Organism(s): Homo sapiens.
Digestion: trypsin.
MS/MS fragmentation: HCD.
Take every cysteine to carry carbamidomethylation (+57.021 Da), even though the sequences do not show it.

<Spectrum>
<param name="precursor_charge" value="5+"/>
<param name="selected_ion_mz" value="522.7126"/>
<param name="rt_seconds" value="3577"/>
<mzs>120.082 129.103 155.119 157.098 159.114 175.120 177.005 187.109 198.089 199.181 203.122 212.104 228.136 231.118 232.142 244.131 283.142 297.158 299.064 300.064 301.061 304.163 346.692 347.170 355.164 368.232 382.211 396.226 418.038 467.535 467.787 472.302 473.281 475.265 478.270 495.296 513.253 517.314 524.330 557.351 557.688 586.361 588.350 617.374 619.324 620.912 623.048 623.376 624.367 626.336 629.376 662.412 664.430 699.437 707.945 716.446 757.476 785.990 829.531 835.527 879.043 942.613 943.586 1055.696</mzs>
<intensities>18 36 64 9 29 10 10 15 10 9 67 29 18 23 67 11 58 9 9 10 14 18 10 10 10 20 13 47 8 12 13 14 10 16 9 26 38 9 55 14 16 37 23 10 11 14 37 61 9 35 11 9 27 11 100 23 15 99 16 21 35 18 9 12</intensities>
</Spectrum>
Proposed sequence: VMPNAIVQSVGVSSGKLLIKLKDGR
Estimated probability: 99%
Formula: C115H205N33O33S
Explained intensity: 71%
Neutral mass: 2608.527 Da
Stretches of unproven order: V1-M2, P3-A5, V7-Q8, G15-K16
Explained peaks: y13^2 707.945, y15^2 785.990, a2 203.122, y2 232.142, int. PNA 283.142, y15^3 524.330, int. PNAI 396.226, b5 513.253, y17^3 586.361, int. VG-CO 129.103, b6 626.336, y17^2 879.043, int. PN 212.104, int. SV-CO 159.114, y12^2 664.430, int. PNAIV 495.296, y6 716.446, b2 231.118, y5 588.350, y16^2 835.527, y8 942.613, int. VQ 228.136, y16^3 isotope 557.688, y4 475.265, y7 829.531, int. SV 187.109, y14^2 757.476, y11^2 620.912, y13^3 472.302, y16^3 557.351, y9 1055.696, y13-NH3^2 699.437, int. KD 244.131, y1 175.120, y3 347.170, int. VG 157.098